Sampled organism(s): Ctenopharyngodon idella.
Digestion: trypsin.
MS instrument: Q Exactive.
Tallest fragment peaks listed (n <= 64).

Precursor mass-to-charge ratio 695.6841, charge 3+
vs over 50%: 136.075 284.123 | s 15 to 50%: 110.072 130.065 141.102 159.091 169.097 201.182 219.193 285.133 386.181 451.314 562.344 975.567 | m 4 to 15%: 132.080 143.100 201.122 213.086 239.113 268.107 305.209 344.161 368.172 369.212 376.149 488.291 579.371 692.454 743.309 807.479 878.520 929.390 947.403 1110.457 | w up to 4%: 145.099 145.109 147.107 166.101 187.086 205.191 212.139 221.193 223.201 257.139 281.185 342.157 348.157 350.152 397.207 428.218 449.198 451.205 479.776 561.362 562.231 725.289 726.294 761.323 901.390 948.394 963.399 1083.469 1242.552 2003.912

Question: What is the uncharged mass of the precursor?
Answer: 2084.030 Da. Working: subtract the proton mass 1.00728 from the m/z, then multiply by 3.

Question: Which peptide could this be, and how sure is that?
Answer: FHTPDYWYPADLQK(itraq8)
Probability: 0.99

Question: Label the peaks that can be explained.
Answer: 451.314: y1, 579.371: y2, 692.454: y3, 807.479: y4, 878.520: y5, 975.567: y6, 488.291: y6^2+, 285.133: b2, 386.181: b3, 761.323: b6, 947.403: b7, 1110.457: b8, 561.362: y2-18, 562.344: y2-17, 479.776: y6-17^2+, 368.172: b3-18, 743.309: b6-18, 929.390: b7-18, 257.139: a2, 141.102: internal-PA-28, 169.097: internal-PA, 213.086: internal-PD, 239.113: internal-HT, 284.123: internal-PAD, 376.149: internal-PDY, 397.207: internal-PADL, 725.289: internal-PDYWY, 110.072: H immonium, 136.075: Y immonium, 159.091: W immonium, 305.209: intact tag